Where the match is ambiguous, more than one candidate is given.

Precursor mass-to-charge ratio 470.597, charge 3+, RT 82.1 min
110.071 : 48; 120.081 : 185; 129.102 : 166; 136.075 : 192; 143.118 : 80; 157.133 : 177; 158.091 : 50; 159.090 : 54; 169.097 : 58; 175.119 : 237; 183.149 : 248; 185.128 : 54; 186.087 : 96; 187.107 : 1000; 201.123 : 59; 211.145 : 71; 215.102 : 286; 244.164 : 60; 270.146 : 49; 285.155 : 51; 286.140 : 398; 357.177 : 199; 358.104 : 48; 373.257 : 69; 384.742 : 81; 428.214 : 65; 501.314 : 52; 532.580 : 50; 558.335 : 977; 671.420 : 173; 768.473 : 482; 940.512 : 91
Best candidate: DVAALGDPIGQVVR, 0.99
Calculated monoisotopic mass: 1408.7674 Da; Matched intensity: 81%; Protein: Gamma-glutamyl phosphate reductase (proA, Q8DVM9); Residues: 84-97; Species: Streptococcus mutans
Peak labels:
| m/z | ion |
|---|---|
| 157.13 | int(AL-CO) |
| 158.09 | y1-NH3 |
| 175.12 | y1 |
| 183.15 | int(PI-CO) |
| 185.13 | int(AL) |
| 186.09 | int(GQ) |
| 187.11 | a2 |
| 211.15 | int(PI) |
| 215.10 | b2 |
| 285.16 | int(GQV) |
| 286.14 | b3 |
| 357.18 | b4 |
| 373.26 | y3 |
| 384.74 | y7^2 |
| 501.31 | y4 |
| 558.34 | y5 |
| 671.42 | y6 |
| 768.47 | y7 |
| 940.51 | y9 |

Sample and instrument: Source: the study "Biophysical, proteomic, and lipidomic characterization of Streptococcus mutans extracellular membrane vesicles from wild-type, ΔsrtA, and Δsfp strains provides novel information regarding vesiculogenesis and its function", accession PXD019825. The material is from Streptococcus mutans serotype C. The protein sample was treated with trypsin for digestion. The experiment used Q Exactive HF as its mass spectrometer.